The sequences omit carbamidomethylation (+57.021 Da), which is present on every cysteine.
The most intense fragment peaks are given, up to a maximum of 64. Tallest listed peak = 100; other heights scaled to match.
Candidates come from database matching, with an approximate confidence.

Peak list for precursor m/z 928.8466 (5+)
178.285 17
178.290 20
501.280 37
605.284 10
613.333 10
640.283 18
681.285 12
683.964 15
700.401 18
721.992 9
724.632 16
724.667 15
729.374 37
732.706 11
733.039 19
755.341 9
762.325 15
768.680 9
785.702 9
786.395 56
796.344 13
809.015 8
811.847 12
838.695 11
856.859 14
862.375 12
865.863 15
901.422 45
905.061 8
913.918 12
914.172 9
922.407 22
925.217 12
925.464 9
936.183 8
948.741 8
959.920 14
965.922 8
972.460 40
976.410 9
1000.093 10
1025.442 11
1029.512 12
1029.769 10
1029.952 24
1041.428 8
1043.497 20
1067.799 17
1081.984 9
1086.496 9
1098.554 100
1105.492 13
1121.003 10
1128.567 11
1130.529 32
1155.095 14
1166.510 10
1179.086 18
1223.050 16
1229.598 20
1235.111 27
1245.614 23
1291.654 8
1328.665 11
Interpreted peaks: y18++ at 1098.554; y18+++ at 732.706; y19++ at 1155.095; y20++ at 1235.111; y21++ at 1291.654; b15++ at 865.863; b16++ at 922.407; b17++ at 965.922; b18++ at 1029.952; b19++ at 1086.496; b19+++ at 724.667; b20++ at 1166.510; b21++ at 1223.050; b9-H2O at 925.464; b15-H2O++ at 856.859; y18+++ iso1 at 733.039
Proposed sequence: RIQSGGCAIHCQDCSISQLCIPFTLNEHELDQLDNIIER
Conf.: 0.60
Other contenders: none close

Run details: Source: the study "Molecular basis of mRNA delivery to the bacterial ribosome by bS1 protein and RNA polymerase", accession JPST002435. The sample was prepared from Escherichia coli. Recorded for this sample: fraction: peptide SEC fraction 5. Proteolysis: trypsin. Mass spectrometer Orbitrap Fusion Lumos, fragmentation HCD.